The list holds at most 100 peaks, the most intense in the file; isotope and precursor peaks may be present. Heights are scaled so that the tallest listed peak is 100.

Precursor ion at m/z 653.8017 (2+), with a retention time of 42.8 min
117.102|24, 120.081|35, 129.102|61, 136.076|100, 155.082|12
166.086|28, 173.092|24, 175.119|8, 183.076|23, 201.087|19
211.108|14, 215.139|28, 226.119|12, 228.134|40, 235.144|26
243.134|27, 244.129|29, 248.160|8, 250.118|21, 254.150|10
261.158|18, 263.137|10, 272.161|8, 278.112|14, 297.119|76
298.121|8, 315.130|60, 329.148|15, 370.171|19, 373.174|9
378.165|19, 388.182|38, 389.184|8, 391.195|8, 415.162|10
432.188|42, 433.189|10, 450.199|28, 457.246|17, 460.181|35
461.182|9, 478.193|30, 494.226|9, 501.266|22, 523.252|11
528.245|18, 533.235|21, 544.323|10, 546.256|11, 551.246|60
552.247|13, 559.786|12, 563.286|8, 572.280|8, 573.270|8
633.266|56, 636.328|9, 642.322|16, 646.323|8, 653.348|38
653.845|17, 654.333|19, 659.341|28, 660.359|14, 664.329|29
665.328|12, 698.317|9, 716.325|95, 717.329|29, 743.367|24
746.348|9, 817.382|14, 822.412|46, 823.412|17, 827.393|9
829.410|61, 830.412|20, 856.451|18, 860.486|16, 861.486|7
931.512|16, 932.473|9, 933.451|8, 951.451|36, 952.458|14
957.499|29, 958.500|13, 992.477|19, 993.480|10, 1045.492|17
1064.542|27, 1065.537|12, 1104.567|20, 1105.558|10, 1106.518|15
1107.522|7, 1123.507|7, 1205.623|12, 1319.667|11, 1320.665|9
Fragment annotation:
- Imm-F, 120.081
- Imm-Y, 136.076
- y1, 166.086
- a2, 173.092
- b2-H2O, 183.076
- b2, 201.087
- b3-H2O, 297.119
- b3-H2O iso1, 298.121
- b3, 315.130
- y2, 329.148
- int(IGSD), 373.174
- int(GSDK), 388.182
- int(GSDK) iso1, 389.184
- int(NYI), 391.195
- a4, 450.199
- y3, 457.246
- b4-H2O, 460.181
- b4-H2O iso1, 461.182
- b4, 478.193
- int(SDKY), 494.226
- b5-H2O, 573.270
- y6-H2O, 698.317
- y6, 716.325
- y6 iso1, 717.329
- y7, 829.410
- y7 iso1, 830.412
- y8, 992.477
- y8 iso1, 993.480
- y9, 1106.518
- y9 iso1, 1107.522
- b10-H2O, 1123.507
Candidates, best first:
  EANYIGSDKYF - 99%
Modified residues: none
Precursor error: +0.9 ppm
Intensity explained: 40%
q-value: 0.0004
Specificity: one end was not made by the enzyme

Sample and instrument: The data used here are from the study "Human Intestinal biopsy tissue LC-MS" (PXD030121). In terms of species, the sample is from Homo sapiens. Recorded for this sample: material: colon biopsy tissue; clinical group: severe ulcerative colitis; treatment: none (no infliximab history). Digestion: trypsin. Run on Orbitrap Exploris 480, fragmented with HCD.